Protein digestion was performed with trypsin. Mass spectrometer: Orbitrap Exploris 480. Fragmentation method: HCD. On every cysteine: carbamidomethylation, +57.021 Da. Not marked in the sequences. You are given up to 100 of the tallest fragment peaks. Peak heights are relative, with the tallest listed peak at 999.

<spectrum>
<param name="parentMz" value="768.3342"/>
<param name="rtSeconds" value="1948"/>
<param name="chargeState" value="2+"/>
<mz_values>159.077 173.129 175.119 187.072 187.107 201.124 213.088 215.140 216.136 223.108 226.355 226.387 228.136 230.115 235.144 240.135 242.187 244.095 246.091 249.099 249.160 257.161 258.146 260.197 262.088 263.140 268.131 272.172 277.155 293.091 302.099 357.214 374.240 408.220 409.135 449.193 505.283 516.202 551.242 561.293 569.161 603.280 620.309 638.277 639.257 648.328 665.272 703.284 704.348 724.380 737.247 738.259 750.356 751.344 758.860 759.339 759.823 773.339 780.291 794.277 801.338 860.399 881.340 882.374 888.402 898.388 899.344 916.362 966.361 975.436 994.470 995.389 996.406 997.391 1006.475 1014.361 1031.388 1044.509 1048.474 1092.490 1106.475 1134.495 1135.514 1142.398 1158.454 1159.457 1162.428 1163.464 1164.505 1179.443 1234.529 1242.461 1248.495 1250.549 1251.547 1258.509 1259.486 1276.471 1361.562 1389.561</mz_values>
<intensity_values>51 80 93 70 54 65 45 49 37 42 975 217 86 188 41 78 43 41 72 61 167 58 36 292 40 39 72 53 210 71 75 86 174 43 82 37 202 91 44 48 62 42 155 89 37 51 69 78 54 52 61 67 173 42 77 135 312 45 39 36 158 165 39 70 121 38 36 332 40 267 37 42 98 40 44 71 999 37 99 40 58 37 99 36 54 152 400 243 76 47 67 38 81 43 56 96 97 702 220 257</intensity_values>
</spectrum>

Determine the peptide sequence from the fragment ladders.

For precursor m/z 768.3342 and charge 2+: neutral mass 1534.654 Da.

The y series is read from the C-terminus and starts from water plus a proton (19.018):
y2 260.197: +241.179 = a gap that fits K + L/I (order open)
y3 374.240: +114.043 = N
y4 505.283: +131.043 = M
y5 620.309: +115.026 = D
y7 898.388: +278.079 = a gap that fits D + Y, or M + M(+15.99) (order open)
MH+ - last y ion: 637.27 = a gap of unknown composition

b ladder from the N-terminus, baseline proton = 1.007:
b(n) 551.242: +550.235 = a gap of unknown composition
b(n) 638.277: +87.035 = S
b(n) 801.338: +163.061 = Y
b(n) 916.362: +115.024 = D
b(n) 1031.388: +115.026 = D
b(n) 1162.428: +131.040 = M
b(n) 1276.471: +114.043 = N
b(n) 1389.561: +113.090 = L/I
Spacing between the final b ion and MH+ minus water: 128.09 = K

What the steps support is [550.235 Da]SYDDMNLK; they leave the rest open. Mass does not tell L from I, so L stands for either.

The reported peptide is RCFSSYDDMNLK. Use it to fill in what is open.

RC[Carbamidomethyl]FS accounts for the 550.235 gap (calc. 550.232).
The whole peptide comes to 1534.654 Da, against 1534.654 measured.

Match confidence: almost certain, 99%
Fragment ions:
260.197 y2
374.240 y3
505.283 y4
620.309 y5
898.388 y7
551.242 b4
638.277 b5
801.338 b6
916.362 b7
1031.388 b8
516.202 b8²⁺
1162.428 b9
1276.471 b10
1389.561 b11
242.187 y2-H2O
357.214 y3-NH3
603.280 y5-NH3
1361.562 y11-H2O
899.344 b7-NH3
1014.361 b8-NH3
773.339 a6
759.339 precursor-H2O²⁺
759.823 precursor-NH3²⁺
228.136 int(NL)
246.091 int(MN)